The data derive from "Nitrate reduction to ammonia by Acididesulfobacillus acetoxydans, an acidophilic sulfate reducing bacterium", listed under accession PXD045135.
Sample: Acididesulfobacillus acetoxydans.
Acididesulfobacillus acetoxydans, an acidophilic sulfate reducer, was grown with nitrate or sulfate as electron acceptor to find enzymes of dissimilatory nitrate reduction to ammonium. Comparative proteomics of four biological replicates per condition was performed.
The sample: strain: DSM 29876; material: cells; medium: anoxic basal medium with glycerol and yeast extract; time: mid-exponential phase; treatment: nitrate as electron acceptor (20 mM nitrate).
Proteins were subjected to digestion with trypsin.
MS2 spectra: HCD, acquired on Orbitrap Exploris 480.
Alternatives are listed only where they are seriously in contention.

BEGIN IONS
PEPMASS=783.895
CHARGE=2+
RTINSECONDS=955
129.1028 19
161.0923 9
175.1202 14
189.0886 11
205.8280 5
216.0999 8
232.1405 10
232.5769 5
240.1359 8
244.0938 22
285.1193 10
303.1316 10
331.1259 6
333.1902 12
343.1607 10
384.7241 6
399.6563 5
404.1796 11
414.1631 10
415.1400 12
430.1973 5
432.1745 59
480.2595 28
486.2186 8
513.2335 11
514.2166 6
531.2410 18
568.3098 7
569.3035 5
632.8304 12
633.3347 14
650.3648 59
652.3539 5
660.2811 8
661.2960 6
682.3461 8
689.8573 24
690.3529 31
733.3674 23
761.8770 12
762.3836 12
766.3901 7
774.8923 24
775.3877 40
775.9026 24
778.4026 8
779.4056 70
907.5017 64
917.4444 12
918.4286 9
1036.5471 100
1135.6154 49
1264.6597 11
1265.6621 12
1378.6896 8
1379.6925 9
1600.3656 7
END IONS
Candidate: TSNEVEKEGLFTGR, almost certain, 99%
Calculated mass: 1565.7686 Da | Matched intensity: 84% | Bond coverage: 12 of 13 | Species: Acididesulfobacillus acetoxydans | Order not fixed by the main ion series: G9-L10
Peak labels: a2 = 161.0923, y1 = 175.1202, b2 = 189.0886, int(NE-CO) = 216.0999, y2 = 232.1405, int(NE) = 244.0938, b3-H2O = 285.1193, b3 = 303.1316, int(SNE) = 331.1259, y3 = 333.1902, int(NEV) = 343.1607, a4 = 404.1796, b4-H2O = 414.1631, b4-NH3 = 415.1400, int(SNEV) = 430.1973, b4 = 432.1745, y4 = 480.2595, b5-H2O = 513.2335, b5-NH3 = 514.2166, b5 = 531.2410, y10++ = 568.3098, y11++ = 632.8304, y6-NH3 = 633.3347, y6 = 650.3648, b6 = 660.2811, y12++ = 689.8573, y12++ iso1 = 690.3529, y13++ = 733.3674, y7-NH3 = 762.3836, parent-H2O++ = 774.8923, parent-NH3++ = 775.3877, y7 = 779.4056, y8 = 907.5017, y9 = 1036.5471, y10 = 1135.6154, y11 = 1264.6597, y11 iso1 = 1265.6621, y12 = 1378.6896, y12 iso1 = 1379.6925